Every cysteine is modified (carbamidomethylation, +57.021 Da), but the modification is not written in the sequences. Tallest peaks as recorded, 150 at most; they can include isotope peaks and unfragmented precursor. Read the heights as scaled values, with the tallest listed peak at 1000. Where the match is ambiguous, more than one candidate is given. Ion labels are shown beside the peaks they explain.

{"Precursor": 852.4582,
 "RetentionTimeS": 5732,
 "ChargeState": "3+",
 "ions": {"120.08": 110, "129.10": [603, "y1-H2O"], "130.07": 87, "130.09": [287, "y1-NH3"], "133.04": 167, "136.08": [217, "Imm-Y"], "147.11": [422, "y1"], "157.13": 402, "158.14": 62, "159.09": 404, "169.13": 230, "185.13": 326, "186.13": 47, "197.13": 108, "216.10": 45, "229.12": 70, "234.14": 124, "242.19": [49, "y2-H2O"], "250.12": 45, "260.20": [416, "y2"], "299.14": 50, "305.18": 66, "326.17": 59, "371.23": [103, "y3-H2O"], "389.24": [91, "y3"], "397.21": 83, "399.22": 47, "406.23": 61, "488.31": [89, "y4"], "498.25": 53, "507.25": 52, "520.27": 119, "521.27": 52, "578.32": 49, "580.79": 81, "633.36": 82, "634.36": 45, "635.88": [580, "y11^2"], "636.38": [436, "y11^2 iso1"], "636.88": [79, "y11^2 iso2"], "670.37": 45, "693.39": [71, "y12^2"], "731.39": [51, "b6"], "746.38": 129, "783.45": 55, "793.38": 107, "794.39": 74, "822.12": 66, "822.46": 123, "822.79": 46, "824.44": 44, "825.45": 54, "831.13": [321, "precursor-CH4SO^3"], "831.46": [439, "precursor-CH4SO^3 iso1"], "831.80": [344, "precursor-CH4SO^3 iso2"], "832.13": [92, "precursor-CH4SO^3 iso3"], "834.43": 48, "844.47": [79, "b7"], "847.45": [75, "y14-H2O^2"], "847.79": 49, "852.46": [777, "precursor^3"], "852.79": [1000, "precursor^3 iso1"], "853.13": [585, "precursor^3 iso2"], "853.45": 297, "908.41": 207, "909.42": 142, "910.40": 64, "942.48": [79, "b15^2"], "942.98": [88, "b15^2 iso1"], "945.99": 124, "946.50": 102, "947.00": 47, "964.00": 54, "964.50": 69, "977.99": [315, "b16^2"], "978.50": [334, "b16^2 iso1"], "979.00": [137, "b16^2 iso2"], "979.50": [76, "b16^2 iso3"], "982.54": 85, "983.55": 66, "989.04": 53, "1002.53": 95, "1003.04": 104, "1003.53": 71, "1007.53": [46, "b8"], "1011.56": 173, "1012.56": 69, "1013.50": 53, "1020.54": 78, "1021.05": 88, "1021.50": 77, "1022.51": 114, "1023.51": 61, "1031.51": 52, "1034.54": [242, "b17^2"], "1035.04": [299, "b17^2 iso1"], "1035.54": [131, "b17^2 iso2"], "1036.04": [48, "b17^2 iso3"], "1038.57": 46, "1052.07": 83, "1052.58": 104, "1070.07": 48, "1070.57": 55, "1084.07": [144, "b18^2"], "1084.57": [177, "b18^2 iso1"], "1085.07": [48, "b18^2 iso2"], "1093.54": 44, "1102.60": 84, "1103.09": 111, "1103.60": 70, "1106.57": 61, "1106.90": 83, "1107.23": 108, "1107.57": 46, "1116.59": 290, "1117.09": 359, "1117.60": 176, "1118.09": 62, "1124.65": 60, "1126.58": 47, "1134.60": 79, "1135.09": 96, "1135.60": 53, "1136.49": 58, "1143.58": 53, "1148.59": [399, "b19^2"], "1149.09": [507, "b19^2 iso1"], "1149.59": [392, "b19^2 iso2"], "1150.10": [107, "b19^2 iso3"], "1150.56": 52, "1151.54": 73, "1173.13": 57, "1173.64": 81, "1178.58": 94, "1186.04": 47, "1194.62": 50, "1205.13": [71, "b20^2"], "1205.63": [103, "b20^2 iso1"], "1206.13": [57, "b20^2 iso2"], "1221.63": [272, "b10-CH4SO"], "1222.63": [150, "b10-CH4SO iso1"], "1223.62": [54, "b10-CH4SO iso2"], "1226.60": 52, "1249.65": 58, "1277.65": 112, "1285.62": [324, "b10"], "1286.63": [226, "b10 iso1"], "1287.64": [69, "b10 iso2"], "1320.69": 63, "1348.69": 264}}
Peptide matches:
1) M[Oxidation]VRTINLYYN[Deamidated]NRTVQAIVELK - high, 98%
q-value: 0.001
Measured neutral mass: 2554.353 Da

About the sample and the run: Cleaved with trypsin. MS instrument: Orbitrap Exploris 480 | fragmentation: HCD.